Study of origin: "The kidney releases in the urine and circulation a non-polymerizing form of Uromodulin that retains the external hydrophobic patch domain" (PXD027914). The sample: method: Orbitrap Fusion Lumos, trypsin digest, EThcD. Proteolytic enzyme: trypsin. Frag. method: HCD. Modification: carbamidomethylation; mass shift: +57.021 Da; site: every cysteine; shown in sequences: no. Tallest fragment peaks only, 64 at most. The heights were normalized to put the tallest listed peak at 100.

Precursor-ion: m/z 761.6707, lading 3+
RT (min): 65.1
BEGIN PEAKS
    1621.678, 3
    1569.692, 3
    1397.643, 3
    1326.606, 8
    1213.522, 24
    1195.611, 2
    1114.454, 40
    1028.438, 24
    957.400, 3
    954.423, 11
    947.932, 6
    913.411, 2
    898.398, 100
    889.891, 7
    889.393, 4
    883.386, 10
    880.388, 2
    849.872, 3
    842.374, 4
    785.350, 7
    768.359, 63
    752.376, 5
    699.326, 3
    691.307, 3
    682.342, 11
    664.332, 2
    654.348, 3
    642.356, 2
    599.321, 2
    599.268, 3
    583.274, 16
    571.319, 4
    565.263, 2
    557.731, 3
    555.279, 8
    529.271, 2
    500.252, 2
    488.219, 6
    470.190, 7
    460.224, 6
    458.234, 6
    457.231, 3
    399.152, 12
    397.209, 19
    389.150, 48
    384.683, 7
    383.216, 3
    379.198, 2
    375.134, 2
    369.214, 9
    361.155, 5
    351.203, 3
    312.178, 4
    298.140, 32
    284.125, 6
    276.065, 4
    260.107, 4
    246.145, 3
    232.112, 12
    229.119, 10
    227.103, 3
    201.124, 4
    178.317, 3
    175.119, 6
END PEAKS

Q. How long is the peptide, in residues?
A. A total of 20 residues.

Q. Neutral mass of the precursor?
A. Mass (neutral) 2281.990 Da, computed as (m/z − 1.00728) × 3.

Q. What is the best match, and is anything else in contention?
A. LDCVPEGDALVCADPCQAHR - secure

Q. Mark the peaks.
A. 898.40 -> y16²⁺ | 768.36 -> y6 | 389.15 -> b3 | 1114.45 -> y9 | 1213.52 -> y10 | 583.27 -> internal-PEGDAL | 399.15 -> internal-PEGD | 232.11 -> internal-CV-CO | 954.42 -> y8 | 229.12 -> b2 | 883.39 -> y7 | 1326.61 -> y11 | 384.68 -> y6²⁺ | 470.19 -> internal-PEGDA | 785.35 -> y14²⁺ | 889.89 -> y16-NH3²⁺ | 488.22 -> b4 | 284.13 -> internal-PEG | 947.93 -> y17²⁺ | 460.22 -> a4 | 175.12 -> y1 | 361.16 -> a3 | 260.11 -> internal-CV | 276.07 -> internal-DC | 201.12 -> a2 | 312.18 -> y2 | 889.39 -> y16-H2O²⁺ | 1397.64 -> y12 | 849.87 -> y15²⁺ | 383.22 -> y3 | 227.10 -> internal-PE | 1569.69 -> y14 | 699.33 -> y12²⁺ | 957.40 -> b9 | 557.73 -> y9²⁺ | 375.13 -> internal-DCV

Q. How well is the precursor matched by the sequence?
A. The deviation from the calculated m/z of 761.6699 is +1.1 ppm.

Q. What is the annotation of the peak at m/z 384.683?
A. The peak at m/z 384.683 is assigned to y6²⁺, which represents the last 6 residues (PCQAHR), charge 2+.